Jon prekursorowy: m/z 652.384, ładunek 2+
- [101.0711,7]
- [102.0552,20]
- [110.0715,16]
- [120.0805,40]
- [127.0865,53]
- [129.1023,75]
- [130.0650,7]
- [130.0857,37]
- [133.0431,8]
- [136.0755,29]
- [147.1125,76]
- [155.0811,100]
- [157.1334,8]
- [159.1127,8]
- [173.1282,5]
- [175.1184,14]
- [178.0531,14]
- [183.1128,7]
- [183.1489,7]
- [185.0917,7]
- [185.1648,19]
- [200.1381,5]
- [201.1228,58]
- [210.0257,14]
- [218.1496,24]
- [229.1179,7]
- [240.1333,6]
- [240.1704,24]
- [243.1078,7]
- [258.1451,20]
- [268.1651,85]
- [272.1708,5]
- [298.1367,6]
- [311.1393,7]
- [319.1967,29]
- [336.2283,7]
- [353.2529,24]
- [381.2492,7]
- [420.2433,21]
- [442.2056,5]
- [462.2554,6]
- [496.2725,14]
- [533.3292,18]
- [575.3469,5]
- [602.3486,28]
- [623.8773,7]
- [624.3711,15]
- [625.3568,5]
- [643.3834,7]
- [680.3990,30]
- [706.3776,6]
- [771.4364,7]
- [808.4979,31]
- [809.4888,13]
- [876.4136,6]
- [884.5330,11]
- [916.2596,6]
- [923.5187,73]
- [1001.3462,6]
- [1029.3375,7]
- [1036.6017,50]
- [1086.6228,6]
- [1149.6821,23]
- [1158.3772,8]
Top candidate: GPLLN[Deamidated]KFLTTAK
Reliability: 99%
Modified residues: deamidation on N5
Chemical formula: C61H102N14O17
Monoisotopic mass: 1302.7547 Da
Share of listed intensity explained: 73%
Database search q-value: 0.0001
Order not shown by the fragments: none
Labelled peaks: 120.0805: imm(F) | 127.0865: a_2 | 129.1023: y_1-H2O | 130.0857: y_1-NH3 | 147.1125: y_1 | 155.0811: b_2 | 200.1381: y_2-H2O | 201.1228: y_2-NH3 | 218.1496: y_2 | 229.1179: LN[Deamidated] internal | 240.1704: a_3 | 268.1651: b_3 | 319.1967: y_3 | 353.2529: a_4 | 381.2492: b_4 | 420.2433: y_4 | 496.2725: b_5 | 533.3292: y_5 | 575.3469: y_10(2+) | 623.8773: y_11(2+) | 624.3711: b_6 | 643.3834: p-H2O(2+) | 680.3990: y_6 | 771.4364: b_7 | 808.4979: y_7 | 923.5187: y_8 | 1036.6017: y_9 | 1086.6228: b_10 | 1149.6821: y_10

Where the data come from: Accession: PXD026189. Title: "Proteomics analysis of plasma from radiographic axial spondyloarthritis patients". Species sampled: Homo sapiens. Experimental condition: material: depleted plasma; time: baseline; treatment: none (pre-treatment); clinical group: axial spondyloarthritis, responder. Digestion: trypsin. The data come from Q Exactive HF.